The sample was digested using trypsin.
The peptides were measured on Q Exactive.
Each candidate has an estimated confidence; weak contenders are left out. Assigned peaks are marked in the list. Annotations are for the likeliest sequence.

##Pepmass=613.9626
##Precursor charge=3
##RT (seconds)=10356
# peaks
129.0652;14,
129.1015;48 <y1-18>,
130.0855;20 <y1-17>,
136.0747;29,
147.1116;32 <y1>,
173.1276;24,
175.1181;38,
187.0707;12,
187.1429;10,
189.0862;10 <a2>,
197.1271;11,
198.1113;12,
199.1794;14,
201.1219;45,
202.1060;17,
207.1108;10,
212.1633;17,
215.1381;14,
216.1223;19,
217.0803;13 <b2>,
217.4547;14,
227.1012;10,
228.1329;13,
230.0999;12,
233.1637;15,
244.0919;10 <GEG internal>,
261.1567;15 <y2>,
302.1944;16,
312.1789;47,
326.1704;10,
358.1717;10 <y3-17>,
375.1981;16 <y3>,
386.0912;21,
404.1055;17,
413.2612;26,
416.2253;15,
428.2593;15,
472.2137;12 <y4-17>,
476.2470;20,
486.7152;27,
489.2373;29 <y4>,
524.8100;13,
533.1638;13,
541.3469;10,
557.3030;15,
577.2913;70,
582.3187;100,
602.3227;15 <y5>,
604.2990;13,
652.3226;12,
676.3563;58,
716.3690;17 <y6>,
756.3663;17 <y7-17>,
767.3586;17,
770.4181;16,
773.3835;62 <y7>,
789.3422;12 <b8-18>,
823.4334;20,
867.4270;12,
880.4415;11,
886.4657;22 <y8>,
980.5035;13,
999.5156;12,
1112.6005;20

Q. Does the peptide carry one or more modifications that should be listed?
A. No, nothing to report.

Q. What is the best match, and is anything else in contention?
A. TDGEGFSLFLGNLNNNK (0.90)

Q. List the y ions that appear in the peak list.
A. y1, y2, y3, y4, y5, y6, y7 and y8.

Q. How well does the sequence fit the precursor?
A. Using the theoretical m/z of 613.9672, one obtains an error of -7.6 ppm.